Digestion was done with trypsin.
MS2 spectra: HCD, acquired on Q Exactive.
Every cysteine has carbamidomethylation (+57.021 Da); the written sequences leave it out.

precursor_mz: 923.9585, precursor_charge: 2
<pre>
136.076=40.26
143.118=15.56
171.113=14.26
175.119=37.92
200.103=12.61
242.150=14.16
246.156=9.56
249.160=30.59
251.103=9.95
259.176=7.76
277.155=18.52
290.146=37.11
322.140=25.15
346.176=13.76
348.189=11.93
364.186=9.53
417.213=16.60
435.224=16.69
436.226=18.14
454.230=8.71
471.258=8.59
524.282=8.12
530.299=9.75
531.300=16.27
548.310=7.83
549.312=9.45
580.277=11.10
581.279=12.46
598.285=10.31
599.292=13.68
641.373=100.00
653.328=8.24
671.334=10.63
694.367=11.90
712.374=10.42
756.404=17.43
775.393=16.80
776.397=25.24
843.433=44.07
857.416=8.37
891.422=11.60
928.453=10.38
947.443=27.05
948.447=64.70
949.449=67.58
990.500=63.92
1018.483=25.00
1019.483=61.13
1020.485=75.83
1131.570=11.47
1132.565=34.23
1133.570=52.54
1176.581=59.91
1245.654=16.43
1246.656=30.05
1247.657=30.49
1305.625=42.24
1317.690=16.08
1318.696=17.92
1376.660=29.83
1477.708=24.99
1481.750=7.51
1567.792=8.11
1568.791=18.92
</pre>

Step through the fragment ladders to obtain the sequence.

A neutral mass of 1845.902 Da follows from the precursor at m/z 923.9585 with charge 2+.

y series, reading in from the C-terminus, initial value water plus a proton (19.018):
y1 175.119: +156.101 = R
y2 246.156: +71.037 = A
y 641.373: +395.217 = an unresolved gap
y 756.404: +115.031 = D
y 843.433: +87.029 = S
y 990.500: +147.067 = F
y 1176.581: +186.081 = W
y 1305.625: +129.044 = E
y 1376.660: +71.035 = A
y 1477.708: +101.048 = T
Beyond the last y ion, up to the whole peptide (MH+): 369.20 = an unresolved gap

b series, read from the N-terminus, beginning at a proton (1.007):
b2 171.113: +170.106 = a gap that could be A + V, or G + L/I
b3 242.150: +71.037 = A
b5 471.258: +229.108 = a gap that could be Q + T
b7 671.334: +200.076 = a gap that could be A + E
b8 857.416: +186.082 = W

The complement of y 1477.708 lies 128.06 from b 242.150: Q

Putting the steps together: <170.106>AQTAEWFSD<395.217>AR. This is not a full sequence.

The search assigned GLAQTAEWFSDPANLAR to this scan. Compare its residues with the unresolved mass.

170.106 Da is GL, whose residues add up to 170.106.
395.217 Da is PANL, whose residues add up to 395.217.
The peptide's calculated mass is 1845.901 Da.

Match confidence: confident, 99%
What each peak is: 175.12: y1; 246.16: y2; 641.37: y6; 756.40: y7; 843.43: y8; 990.50: y9; 1176.58: y10; 1305.63: y11; 1376.66: y12; 1477.71: y13; 171.11: b2; 242.15: b3; 471.26: b5; 671.33: b7; 857.42: b8; 580.28: y10-NH3++; 454.23: b5-NH3; 524.28: b6-H2O; 653.33: b7-H2O; 143.12: a2